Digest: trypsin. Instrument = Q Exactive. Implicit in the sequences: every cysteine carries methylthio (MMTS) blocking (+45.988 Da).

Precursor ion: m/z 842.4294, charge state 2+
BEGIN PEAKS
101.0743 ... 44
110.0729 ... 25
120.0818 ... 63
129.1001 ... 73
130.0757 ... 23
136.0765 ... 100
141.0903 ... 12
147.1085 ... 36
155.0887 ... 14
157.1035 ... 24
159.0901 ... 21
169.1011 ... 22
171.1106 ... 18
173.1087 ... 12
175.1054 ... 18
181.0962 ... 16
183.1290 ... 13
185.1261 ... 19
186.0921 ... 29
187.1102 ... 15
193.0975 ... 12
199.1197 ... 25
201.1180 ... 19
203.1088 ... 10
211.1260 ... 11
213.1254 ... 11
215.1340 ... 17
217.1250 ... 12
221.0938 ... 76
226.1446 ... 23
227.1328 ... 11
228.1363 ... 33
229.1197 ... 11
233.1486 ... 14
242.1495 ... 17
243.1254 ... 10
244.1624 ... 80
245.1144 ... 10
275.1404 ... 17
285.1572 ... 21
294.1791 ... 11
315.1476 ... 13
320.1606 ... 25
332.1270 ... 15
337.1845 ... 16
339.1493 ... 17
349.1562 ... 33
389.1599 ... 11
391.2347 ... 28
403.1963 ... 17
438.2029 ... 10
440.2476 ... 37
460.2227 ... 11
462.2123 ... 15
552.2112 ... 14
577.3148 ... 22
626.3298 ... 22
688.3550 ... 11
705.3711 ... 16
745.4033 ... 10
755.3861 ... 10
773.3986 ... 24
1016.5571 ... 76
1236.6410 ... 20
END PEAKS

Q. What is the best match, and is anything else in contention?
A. YGVQGYPTIQWFPK
Confidence: confident

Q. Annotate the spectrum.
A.
- F immonium, 120.0818
- Y immonium, 136.0765
- W immonium, 159.0901
- a(2), 193.0975
- b(2), 221.0938
- y(2), 244.1624
- int. GVQ, 285.1572
- b(3), 320.1606
- y(3), 391.2347
- int. PTIQ, 440.2476
- int. QWF, 462.2123
- y(4), 577.3148
- int. PTIQW, 626.3298
- y(5), 705.3711
- int. PTIQWF, 773.3986
- y(8), 1016.5571
- y(10), 1236.6410